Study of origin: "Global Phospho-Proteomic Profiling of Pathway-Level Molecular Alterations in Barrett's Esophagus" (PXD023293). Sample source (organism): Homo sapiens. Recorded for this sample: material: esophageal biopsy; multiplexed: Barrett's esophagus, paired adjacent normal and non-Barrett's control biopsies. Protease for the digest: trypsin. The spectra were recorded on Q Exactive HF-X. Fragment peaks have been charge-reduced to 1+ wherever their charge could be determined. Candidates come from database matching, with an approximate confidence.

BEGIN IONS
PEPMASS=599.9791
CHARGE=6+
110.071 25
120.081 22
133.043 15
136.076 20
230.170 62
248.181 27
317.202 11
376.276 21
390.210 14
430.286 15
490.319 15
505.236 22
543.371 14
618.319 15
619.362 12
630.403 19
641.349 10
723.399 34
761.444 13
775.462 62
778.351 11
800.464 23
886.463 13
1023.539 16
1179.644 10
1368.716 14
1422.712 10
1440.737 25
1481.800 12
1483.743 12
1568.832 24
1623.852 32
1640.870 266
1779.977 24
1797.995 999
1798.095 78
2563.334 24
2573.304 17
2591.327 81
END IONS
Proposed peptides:
* [+229.1629]-HSTIFENLANK[+229.1629]ADRDQYELLC[+57.0215]LDNTR (60%)
* other (40%)
Observed mass: 3593.831 Da
Ions assigned:
ion	m/z
y3	390.210
y4	505.236
y5	618.319
y6	778.351
b18	2591.327
b18-H2O	2573.304
a18	2563.334
imm. H	110.071
imm. F	120.081
imm. C(cam)	133.043
imm. Y	136.076
intact tag	230.170